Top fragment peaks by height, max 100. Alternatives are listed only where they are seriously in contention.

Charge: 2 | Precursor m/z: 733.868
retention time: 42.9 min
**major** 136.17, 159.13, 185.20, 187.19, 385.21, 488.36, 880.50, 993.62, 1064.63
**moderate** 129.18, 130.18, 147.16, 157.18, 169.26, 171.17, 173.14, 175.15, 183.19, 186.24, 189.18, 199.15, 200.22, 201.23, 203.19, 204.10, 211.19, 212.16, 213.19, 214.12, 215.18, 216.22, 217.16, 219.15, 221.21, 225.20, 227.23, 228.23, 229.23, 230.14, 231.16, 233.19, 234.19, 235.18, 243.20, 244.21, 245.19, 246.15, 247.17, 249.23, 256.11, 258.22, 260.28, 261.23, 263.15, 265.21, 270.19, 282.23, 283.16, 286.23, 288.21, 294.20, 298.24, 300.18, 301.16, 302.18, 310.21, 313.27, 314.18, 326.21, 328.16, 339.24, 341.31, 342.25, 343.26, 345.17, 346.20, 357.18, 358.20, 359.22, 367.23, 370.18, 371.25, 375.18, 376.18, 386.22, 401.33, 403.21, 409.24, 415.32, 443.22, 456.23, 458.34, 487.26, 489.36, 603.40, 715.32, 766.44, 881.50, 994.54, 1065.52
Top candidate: ESWALNYDSIIR, confident, 99%
PTMs: none; Cleavages seen: 10 of 11; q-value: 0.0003; Protein: SPRY domain-containing protein 7 (409600, A0A7M7R3T0); Protein's organism: Apis mellifera; Observed mass: 1465.721 Da
Matched peaks: 136.17 immonium Y, 157.18 y1-H2O, 159.13 immonium W, 175.15 y1, 189.18 a2, 199.15 b2-H2O, 217.16 b2, 270.19 y2-H2O, 288.21 y2, 375.18 a3, 385.21 b3-H2O, 386.22 b3-H2O M+1, 401.33 y3, 403.21 b3, 456.23 b4-H2O, 488.36 y4, 489.36 y4 M+1, 603.40 y5, 766.44 y6, 880.50 y7, 881.50 y7 M+1, 993.62 y8, 994.54 y8 M+1, 1064.63 y9, 1065.52 y9 M+1

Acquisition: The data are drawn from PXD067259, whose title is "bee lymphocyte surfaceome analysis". The material is from Apis mellifera. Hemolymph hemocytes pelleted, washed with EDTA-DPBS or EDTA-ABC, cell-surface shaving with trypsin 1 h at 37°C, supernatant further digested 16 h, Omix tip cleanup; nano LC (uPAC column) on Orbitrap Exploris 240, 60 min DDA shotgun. Sample details: material: hemocytes; extract: cell-surface tryptic shaving peptides. The peptides come from proteins digested with trypsin. For these measurements the instrument was Orbitrap Exploris 240 and fragmentation was done by HCD. Fragment m/z values are accurate only to about 0.5.